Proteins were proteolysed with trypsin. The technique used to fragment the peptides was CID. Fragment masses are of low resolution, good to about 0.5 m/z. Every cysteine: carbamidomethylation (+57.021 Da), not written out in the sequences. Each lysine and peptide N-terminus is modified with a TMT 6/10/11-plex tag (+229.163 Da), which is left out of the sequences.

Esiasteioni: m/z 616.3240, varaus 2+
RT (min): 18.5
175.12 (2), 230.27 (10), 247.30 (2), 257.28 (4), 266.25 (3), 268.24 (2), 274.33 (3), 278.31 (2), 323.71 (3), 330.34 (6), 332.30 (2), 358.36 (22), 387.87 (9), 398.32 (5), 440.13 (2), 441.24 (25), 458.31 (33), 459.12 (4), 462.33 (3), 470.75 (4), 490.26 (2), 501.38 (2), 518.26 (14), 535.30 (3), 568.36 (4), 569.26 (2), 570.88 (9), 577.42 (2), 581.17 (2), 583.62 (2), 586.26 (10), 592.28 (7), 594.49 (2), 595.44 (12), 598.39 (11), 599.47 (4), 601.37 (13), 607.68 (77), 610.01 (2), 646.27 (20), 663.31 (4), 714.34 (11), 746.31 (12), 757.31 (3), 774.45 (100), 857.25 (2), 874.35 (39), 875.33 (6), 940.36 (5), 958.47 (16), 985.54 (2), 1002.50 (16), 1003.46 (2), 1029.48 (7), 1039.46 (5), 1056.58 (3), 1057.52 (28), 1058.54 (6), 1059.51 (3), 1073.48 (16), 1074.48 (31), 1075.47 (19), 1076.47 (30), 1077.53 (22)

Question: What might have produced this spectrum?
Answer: QCQQPSVR
ID confidence: 0.99

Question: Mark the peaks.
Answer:
175.12  y1 +R
274.33  y2 +V
458.31  y4 +PS
586.26  y5 +Q
714.34  y6 +Q
874.35  y7 +C
358.36  b1 +Q
518.26  b2 +C
646.27  b3 +Q
774.45  b4 +Q
958.47  b6 +PS
1057.52  b7 +V
441.24  y4-NH3
568.36  y5-H2O
757.31  b4-NH3
940.36  b6-H2O
1039.46  b7-H2O
330.34  a1
490.26  a2
1029.48  a7
607.68  prec-H2O(2+)
459.12  y4 isotope
875.33  y7 isotope
1058.54  b7 isotope

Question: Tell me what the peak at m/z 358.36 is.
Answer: At m/z 358.36 the ion is b1, which denotes the first residue (Q), charge 1+.

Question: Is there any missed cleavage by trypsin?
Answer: No missed sites.

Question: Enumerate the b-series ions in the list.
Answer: b1, b2, b3, b4, b6 and b7.

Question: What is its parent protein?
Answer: BCAS3 microtubule associated cell migration factor (Bcas3, B1AR74), residues 910 to 917.